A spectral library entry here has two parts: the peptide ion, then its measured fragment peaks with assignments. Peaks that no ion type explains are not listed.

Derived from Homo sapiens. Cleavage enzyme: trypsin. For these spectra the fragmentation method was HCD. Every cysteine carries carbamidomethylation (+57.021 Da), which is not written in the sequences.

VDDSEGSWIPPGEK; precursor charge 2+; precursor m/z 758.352
129.102,10% "y1-H2O"
130.086,4% "y1-NH3"
147.113,8% "y1"
155.081,3% "int. PG"
187.108,3% "a2"
215.103,8% "b2"
330.128,3% "b3"
381.179,3% "int. PPGE"
430.229,17% "y4"
509.270,13% "y5-H2O"
527.282,100% "y5"
640.368,4% "y6"
672.252,3% "b7-H2O"
913.476,3% "y8"
970.488,9% "y9"
1099.560,3% "y10"
Match confidence: confident, 99%

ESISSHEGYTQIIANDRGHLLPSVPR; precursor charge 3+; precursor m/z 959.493
110.072,13% "imm(H)"
199.071,8% "b2-H2O"
217.082,9% "b2"
225.098,6% "int. SH"
255.145,7% "y2-NH3"
267.109,6% "int. HE"
272.172,7% "y2"
312.157,11% "b3-H2O"
555.326,11% "y5"
566.340,22% "y10(2+)"
613.294,10% "a6"
623.278,12% "b6-H2O"
641.288,12% "b6"
716.394,16% "y13(2+)"
742.335,6% "a7"
752.317,11% "b7-H2O"
770.330,22% "b7"
772.936,15% "y14(2+)"
827.349,6% "b8"
829.484,7% "y15(2+)"
849.772,27% "y23(3+)"
887.466,15% "y24(3+)"
893.507,10% "y16(2+)"
916.483,13% "y25(3+)"
944.025,23% "y17(2+)"
953.494,100% "precursor-H2O(3+)"
990.416,6% "b9"
1025.563,13% "y18(2+)"
1054.074,83% "y19(2+)"
1109.592,6% "y20-H2O(2+)"
1118.594,67% "y20(2+)"
1187.125,29% "y21(2+)"
1230.646,19% "y22(2+)"
1274.163,22% "y23(2+)"
Match confidence: confident, 99%